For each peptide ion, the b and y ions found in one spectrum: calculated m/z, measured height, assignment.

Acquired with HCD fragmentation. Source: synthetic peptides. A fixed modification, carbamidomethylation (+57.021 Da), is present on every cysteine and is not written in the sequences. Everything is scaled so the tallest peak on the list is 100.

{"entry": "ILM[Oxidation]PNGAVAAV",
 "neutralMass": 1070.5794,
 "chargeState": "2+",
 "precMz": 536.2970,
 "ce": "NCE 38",
 "peaks": {"118.086": [100, "y1"],"189.123": [57, "y2"],"227.175": [30, "b2"],"374.211": [43, "b3"],"642.328": [42, "b6"],"713.365": [100, "b7"],"812.433": [26, "b8"]}}

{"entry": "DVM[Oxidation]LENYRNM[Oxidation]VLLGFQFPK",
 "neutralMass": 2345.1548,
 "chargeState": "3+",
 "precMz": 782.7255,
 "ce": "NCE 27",
 "peaks": {"147.113": [6, "y1"],"215.103": [20, "b2"],"244.166": [29, "y2"],"362.138": [54, "b3"],"391.234": [10, "y3"],"475.222": [9, "b4"],"519.293": [6, "y4"],"576.261": [13, "b9++"],"649.779": [27, "b10++"],"666.361": [7, "y5"],"699.313": [11, "b11++"],"723.382": [58, "y6"],"733.403": [17, "y12++"],"755.855": [4, "b12++"],"814.935": [24, "y13++"],"836.466": [46, "y7"],"871.956": [44, "y14++"],"881.371": [4, "b7"],"936.477": [93, "y15++"],"949.551": [40, "y8"],"993.019": [100, "y16++"],"1037.472": [5, "b8"],"1048.619": [6, "y9"],"1066.537": [48, "y17++"]}}

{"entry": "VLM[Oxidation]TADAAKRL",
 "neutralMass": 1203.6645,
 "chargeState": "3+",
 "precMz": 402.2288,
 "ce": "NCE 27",
 "peaks": {"132.102": [7, "y1"],"213.160": [15, "b2"],"244.171": [2, "y4++"],"279.690": [12, "y5++"],"288.203": [4, "y2"],"337.203": [6, "y6++"],"372.722": [7, "y7++"],"416.298": [5, "y3"],"423.246": [32, "y8++"],"461.243": [2, "b4"],"487.335": [7, "y4"],"496.763": [100, "y9++"],"553.305": [70, "y10++"],"558.372": [17, "y5"],"673.399": [24, "y6"],"744.436": [24, "y7"],"845.484": [27, "y8"]}}

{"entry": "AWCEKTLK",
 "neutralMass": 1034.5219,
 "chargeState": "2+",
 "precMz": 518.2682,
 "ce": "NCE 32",
 "peaks": {"147.113": [16, "y1"],"258.124": [38, "b2"],"260.197": [5, "y2"],"361.245": [9, "y3"],"389.710": [12, "y6++"],"482.750": [30, "y7++"],"489.340": [10, "y4"],"547.197": [2, "b4"],"618.382": [17, "y5"],"675.292": [1, "b5"],"776.340": [4, "b6"],"778.413": [100, "y6"],"889.424": [3, "b7"],"964.492": [3, "y7"]}}